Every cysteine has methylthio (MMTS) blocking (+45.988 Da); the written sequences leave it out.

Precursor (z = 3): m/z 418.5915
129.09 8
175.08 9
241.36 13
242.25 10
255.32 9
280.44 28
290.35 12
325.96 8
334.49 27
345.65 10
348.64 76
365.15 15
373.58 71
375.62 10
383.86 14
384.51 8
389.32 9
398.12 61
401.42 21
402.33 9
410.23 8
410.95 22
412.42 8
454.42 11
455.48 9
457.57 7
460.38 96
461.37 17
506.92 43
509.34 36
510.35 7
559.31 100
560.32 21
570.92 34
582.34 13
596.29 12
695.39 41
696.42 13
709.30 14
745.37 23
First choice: LKVPAWVDVVK (99%)
Calculated mass: 1252.7543 Da
Share of listed intensity explained: 73%
Backbone bonds with an ion: 6 of 10
Protein's organism: Bemisia tabaci
Precursor neutral mass: 1252.753 Da
Order not shown by the fragments: P4-A5, D8-K11
Annotation: 460.38 y4, 559.31 y5 +V, 280.44 y5++, 745.37 y6 +W, 373.58 y6++, 457.57 y8++ +PA, 506.92 y9++ +V, 570.92 y10++ +K, 509.34 b5, 255.32 b5++, 695.39 b6 +W, 348.64 b6++, 398.12 b7++ +V, 129.09 y1-H2O, 410.23 a4, 461.37 y4 isotope, 510.35 b5 isotope, 560.32 y5 isotope, 696.42 b6 isotope

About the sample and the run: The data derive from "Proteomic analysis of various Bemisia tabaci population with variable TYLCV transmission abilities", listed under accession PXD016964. Sample origin: Bemisia tabaci. Conditions of this sample: material: whole adult insects; medium: cotton seedlings. Cleavage enzyme: trypsin. The instrument was LTQ Orbitrap Velos. Fragment m/z values are accurate only to about 0.5.